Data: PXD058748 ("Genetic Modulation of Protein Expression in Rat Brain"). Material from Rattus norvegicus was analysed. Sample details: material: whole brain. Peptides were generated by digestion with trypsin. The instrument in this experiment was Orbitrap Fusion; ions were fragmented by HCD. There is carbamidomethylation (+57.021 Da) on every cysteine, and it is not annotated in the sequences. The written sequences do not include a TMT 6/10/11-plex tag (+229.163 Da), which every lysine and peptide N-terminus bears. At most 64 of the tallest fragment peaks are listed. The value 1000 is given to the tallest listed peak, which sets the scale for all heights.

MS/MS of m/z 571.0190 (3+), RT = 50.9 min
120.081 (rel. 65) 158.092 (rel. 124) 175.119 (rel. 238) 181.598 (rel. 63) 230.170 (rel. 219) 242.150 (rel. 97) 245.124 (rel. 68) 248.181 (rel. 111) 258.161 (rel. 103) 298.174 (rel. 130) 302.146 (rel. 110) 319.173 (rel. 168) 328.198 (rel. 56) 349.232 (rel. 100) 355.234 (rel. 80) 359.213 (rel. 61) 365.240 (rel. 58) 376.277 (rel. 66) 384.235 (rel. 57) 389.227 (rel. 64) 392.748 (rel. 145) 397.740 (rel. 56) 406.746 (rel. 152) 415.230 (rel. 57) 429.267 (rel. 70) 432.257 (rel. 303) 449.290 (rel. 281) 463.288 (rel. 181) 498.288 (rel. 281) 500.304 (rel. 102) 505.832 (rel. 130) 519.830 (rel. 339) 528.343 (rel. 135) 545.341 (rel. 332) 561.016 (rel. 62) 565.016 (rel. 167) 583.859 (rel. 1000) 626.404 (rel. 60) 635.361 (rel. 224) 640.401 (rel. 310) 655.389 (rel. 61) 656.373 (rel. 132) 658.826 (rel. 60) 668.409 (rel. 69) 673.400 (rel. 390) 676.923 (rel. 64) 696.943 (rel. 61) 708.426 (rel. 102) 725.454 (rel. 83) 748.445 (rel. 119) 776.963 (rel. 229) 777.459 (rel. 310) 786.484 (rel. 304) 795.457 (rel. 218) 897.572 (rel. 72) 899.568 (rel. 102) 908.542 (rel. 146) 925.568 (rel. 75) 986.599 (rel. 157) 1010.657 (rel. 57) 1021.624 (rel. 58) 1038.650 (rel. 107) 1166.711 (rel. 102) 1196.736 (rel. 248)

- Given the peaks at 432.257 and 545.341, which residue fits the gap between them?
  The gap equals 113.084 and corresponds to leucine or isoleucine (L/I), which has a residue mass of 113.084.

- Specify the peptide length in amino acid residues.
  It has 13 residues.

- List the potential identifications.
  ERPLSLLQLLGSR, 99%

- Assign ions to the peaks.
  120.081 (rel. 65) [?] 158.092 (rel. 124) [y1-NH3] 175.119 (rel. 238) [y1] 181.598 (rel. 63) [?] 230.170 (rel. 219) [intact tag] 242.150 (rel. 97) [int(LQ)] 245.124 (rel. 68) [y2-NH3] 248.181 (rel. 111) [?] 258.161 (rel. 103) [b2²⁺] 298.174 (rel. 130) [b3-NH3²⁺] 302.146 (rel. 110) [y3-NH3] 319.173 (rel. 168) [y3] 328.198 (rel. 56) [y6-H2O²⁺] 349.232 (rel. 100) [?] 355.234 (rel. 80) [int(LLQ)] 359.213 (rel. 61) [b1] 365.240 (rel. 58) [?] 376.277 (rel. 66) [?] 384.235 (rel. 57) [?] 389.227 (rel. 64) [?] 392.748 (rel. 145) [?] 397.740 (rel. 56) [b5-H2O²⁺] 406.746 (rel. 152) [b5²⁺] 415.230 (rel. 57) [y4-NH3] 429.267 (rel. 70) [?] 432.257 (rel. 303) [y4] 449.290 (rel. 281) [?] 463.288 (rel. 181) [b6²⁺] 498.288 (rel. 281) [b2-NH3] 500.304 (rel. 102) [?] 505.832 (rel. 130) [?] 519.830 (rel. 339) [b7²⁺] 528.343 (rel. 135) [?] 545.341 (rel. 332) [y5] 561.016 (rel. 62) [?] 565.016 (rel. 167) [precursor-H2O³⁺] 583.859 (rel. 1000) [b8²⁺] 626.404 (rel. 60) [?] 635.361 (rel. 224) [?] 640.401 (rel. 310) [b9²⁺] 655.389 (rel. 61) [y6-H2O] 656.373 (rel. 132) [y6-NH3] 658.826 (rel. 60) [?] 668.409 (rel. 69) [y12-NH3²⁺] 673.400 (rel. 390) [y6] 676.923 (rel. 64) [y12²⁺] 696.943 (rel. 61) [b10²⁺] 708.426 (rel. 102) [b4-NH3] 725.454 (rel. 83) [b4] 748.445 (rel. 119) [?] 776.963 (rel. 229) [?] 777.459 (rel. 310) [?] 786.484 (rel. 304) [y7] 795.457 (rel. 218) [b5-NH3] 897.572 (rel. 72) [a6] 899.568 (rel. 102) [y8] 908.542 (rel. 146) [b6-NH3] 925.568 (rel. 75) [b6] 986.599 (rel. 157) [y9] 1010.657 (rel. 57) [a7] 1021.624 (rel. 58) [b7-NH3] 1038.650 (rel. 107) [b7] 1166.711 (rel. 102) [b8] 1196.736 (rel. 248) [y11]